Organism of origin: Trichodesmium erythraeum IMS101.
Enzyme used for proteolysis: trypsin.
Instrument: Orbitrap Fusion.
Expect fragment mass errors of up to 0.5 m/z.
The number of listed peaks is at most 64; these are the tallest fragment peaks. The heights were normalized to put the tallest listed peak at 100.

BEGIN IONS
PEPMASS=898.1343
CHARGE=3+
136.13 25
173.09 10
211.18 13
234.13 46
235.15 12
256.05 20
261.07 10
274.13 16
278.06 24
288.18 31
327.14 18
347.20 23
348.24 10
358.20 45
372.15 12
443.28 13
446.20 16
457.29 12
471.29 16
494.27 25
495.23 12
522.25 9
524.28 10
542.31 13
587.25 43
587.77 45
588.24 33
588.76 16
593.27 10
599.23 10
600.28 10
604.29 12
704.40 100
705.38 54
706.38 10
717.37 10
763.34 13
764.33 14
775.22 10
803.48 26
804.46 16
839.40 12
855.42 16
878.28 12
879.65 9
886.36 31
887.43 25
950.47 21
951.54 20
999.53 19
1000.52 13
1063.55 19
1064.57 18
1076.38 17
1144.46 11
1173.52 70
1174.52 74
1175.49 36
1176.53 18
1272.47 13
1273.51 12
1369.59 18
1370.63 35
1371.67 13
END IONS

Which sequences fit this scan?
- GDTATGGSKPATVETGAQIM[Oxidation]VPLFISK (prob. 0.98)

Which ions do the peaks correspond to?
y6 at 704.40 | y23^2+ at 1174.52 | b24^2+ at 1173.52 | y6 M+1 at 705.38 | y2 at 234.13 | y7 at 803.48 | y4 at 494.27 | y3 at 347.20 | y8 at 950.47 | b3-H2O at 256.05 | y9 at 1063.55 | b4-H2O at 327.14 | b3 at 274.13 | y7 M+1 at 804.46 | b5 at 446.20 | b10-NH3 at 855.42 | b14 at 1272.47 | b14 M+1 at 1273.51 | b2 at 173.09 | b9 or y14^2+ at 775.22

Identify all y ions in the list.
y2, y3, y4, y6, y7, y8, y9 and y23.

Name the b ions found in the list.
b2, b3, b5, b14 and b24.

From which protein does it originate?
Elongation factor P (efp, Q116D6), residues 142 to 168.

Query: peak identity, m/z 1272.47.
That peak, m/z 1272.47, is b14: the first 14 residues (GDTATGGSKPATVE), charge 1+.